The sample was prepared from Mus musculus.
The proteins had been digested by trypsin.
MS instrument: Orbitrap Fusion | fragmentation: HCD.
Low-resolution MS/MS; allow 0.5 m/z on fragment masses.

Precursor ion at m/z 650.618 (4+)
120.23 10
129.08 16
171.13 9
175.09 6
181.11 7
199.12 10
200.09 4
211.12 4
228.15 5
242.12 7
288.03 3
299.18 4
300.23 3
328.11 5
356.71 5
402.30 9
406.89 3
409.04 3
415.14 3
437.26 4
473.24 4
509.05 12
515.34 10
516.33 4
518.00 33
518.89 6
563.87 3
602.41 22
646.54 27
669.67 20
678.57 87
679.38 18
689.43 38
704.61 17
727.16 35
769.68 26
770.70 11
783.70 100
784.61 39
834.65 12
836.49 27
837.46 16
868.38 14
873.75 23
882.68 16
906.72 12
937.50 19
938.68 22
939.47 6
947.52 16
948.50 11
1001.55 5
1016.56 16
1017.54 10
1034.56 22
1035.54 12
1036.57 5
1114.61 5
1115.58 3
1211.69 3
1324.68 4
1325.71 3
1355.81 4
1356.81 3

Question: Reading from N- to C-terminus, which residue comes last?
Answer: Arginine, symbol R.

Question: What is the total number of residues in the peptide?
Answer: It has 23 residues.

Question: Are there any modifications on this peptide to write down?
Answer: No, none.

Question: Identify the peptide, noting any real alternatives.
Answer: KLLEGEESRISLPLPTFSSLNLR - 99%

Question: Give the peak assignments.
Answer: 120.23 = immonium F, 175.09 = y1, 242.12 = b2, 402.30 = y3, 515.34 = y4, 516.33 = y4 M+1, 518.00 = y9++, 602.41 = y5, 678.57 = b12++, 689.43 = y6, 727.16 = b13++, 783.70 = b14++, 836.49 = y7, 837.46 = y7 M+1, 868.38 = b8-H2O, 873.75 = b16-H2O++, 882.68 = b16++, 937.50 = y8, 947.52 = b17-NH3++ or b17-H2O++, 1016.56 = y9-H2O, 1034.56 = y9, 1035.54 = y9 M+1, 1355.81 = b12, 1356.81 = b12 M+1

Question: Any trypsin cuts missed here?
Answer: No cut occurred after K1 and R9, so the count is 2.